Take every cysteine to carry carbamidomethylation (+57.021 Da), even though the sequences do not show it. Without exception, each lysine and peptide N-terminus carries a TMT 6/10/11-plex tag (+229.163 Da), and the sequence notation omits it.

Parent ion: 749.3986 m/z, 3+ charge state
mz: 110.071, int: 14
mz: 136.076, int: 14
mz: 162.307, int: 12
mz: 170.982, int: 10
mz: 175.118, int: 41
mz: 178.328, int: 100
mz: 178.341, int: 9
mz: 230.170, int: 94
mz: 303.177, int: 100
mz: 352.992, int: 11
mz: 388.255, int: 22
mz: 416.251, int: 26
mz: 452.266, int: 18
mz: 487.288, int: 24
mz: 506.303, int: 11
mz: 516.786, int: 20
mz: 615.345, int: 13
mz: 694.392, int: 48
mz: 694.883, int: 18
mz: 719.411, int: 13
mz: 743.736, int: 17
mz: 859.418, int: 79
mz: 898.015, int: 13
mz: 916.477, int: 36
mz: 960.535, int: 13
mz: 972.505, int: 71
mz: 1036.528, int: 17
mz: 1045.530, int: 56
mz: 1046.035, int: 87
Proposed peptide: WAQEDLLEEQKDGAR (99%)
Modifications: only the fixed ones
Formula: C92[13C]8H158N24[15N]2O32
Theoretical neutral mass: 2245.1745 Da
Precursor mass error: -0.2 ppm
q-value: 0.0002
From protein: Transcriptional adapter 3 (TADA3, O75528)
Precursor neutral mass: 2245.174 Da
Residues whose order the peaks leave open: E4-D5, L7-E8, Q10-D12, G13-A14
Annotated peaks: 175.118 (y1); 230.170 (cleaved tag); 303.177 (y3); 388.255 (a1); 416.251 (b1); 452.266 (y6++); 487.288 (b2); 516.786 (y7++); 615.345 (b3); 694.392 (y10++); 859.418 (b5); 972.505 (b6); 1036.528 (b14++)

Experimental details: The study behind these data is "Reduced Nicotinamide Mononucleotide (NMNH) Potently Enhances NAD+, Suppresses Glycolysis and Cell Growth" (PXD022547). Biological source: Homo sapiens. Experimental condition: material: cultured cells. The digestion used trypsin. MS2 spectra: HCD, acquired on Orbitrap Fusion Lumos.